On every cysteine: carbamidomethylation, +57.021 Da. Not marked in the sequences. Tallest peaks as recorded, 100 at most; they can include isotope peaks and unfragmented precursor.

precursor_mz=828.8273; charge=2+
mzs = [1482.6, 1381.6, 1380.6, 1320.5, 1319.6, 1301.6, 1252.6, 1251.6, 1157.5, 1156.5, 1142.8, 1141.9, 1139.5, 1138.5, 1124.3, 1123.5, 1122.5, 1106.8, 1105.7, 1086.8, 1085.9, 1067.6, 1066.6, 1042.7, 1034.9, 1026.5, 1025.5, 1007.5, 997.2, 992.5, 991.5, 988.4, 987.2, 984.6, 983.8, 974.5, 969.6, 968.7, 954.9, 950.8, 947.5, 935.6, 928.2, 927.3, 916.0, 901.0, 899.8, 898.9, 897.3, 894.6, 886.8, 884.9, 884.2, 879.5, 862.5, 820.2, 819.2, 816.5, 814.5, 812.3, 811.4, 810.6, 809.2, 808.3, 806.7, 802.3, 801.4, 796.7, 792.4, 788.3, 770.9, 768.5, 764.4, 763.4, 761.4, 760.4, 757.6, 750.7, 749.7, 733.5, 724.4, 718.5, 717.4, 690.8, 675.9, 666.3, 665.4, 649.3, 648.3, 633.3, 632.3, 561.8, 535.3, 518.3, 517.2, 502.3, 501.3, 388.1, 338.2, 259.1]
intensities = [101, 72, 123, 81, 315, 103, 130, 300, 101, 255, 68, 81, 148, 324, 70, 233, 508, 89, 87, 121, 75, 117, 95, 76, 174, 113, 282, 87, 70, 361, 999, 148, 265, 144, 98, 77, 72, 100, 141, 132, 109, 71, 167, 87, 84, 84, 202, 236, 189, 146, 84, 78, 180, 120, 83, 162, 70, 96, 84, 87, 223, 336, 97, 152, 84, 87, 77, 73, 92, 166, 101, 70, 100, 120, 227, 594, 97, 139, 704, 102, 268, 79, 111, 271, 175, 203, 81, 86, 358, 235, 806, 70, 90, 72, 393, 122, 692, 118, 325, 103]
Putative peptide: EFEEMCAQMYYR
ID confidence: very strong
PTMs: only the fixed ones; Calculated monoisotopic mass: 1655.6418 Da; Error: -1.1 ppm; Cleavages seen: 9 of 11; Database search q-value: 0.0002; Taxon: Chlamydomonas reinhardtii; Observed mass: 1655.640 Da; Residues whose order the peaks leave open: E1-F2, C6-A7
Fragment matches: 338.2 = y(2) | 501.3 = y(3) | 632.3 = y(4) | 760.4 = y(5) | 991.5 = y(7) | 1122.5 = y(8) | 561.8 = y(8)++ | 1251.6 = y(9) | 1380.6 = y(10) | 690.8 = y(10)++ | 535.3 = b(4) | 666.3 = b(5) | 897.3 = b(7) | 1025.5 = b(8) | 1156.5 = b(9) | 1319.6 = b(10) | 1482.6 = b(11) | 974.5 = y(7)-NH3 | 517.2 = b(4)-H2O | 648.3 = b(5)-H2O | 808.3 = b(6)-H2O | 879.5 = b(7)-H2O | 1007.5 = b(8)-H2O | 1138.5 = b(9)-H2O | 1301.6 = b(10)-H2O | 820.2 = precursor-H2O++ | 502.3 = y(3) isotope | 518.3 = b(4)-H2O isotope | 633.3 = y(4) isotope | 649.3 = b(5)-H2O isotope | 761.4 = y(5) isotope | 809.2 = b(6)-H2O isotope | 992.5 = y(7) isotope | 1026.5 = b(8) isotope | 1123.5 = y(8) isotope | 1139.5 = b(9)-H2O isotope | 1157.5 = b(9) isotope | 1252.6 = y(9) isotope | 1320.5 = b(10) isotope | 1381.6 = y(10) isotope

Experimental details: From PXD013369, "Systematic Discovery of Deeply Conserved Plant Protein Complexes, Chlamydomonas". Organism: Chlamydomonas reinhardtii. Conditions of this sample: run type: fraction series; strain: UTEX 2337 (cell wall-less); material: whole cells; extract: nuclear extract (CelLytic PN kit); method: size exclusion fractionation (BioSep-SEC-s4000), Orbitrap Fusion; fraction: 27. Protease for the digest: trypsin. Fragments were measured at unit resolution, so match them within 0.5 m/z.